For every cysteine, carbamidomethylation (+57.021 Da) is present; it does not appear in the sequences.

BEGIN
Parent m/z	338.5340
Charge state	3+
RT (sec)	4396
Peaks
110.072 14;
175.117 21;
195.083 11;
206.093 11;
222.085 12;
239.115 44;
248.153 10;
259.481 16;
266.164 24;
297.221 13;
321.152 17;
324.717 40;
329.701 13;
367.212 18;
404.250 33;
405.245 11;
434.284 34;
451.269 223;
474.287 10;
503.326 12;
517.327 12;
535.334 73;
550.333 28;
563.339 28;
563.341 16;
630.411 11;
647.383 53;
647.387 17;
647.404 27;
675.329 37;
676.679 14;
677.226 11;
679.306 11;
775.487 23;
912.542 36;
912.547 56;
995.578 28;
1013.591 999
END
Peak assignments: 110.072 H immonium | 175.117 y1 | 239.115 b2 | 321.152 y2-NH3 | 329.701 b6-H2O++ | 367.212 b3 | 451.269 y3 | 535.334 a5 | 550.333 y4 | 563.339 b5 | 647.387 y5 | 775.487 y6 | 912.542 y7 | 1013.591 precursor
Interpretation: THKPVIYR (99%)
Modified residues: none; Explained intensity: 75%; Backbone bonds with an ion: 6 of 7; Stretches of unproven order: I6-Y7

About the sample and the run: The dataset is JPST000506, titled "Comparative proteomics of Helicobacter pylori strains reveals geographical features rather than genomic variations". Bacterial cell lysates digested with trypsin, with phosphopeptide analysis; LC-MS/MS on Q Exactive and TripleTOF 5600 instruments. Conditions of this sample: organism: Helicobacter pylori. Proteins were subjected to digestion with trypsin.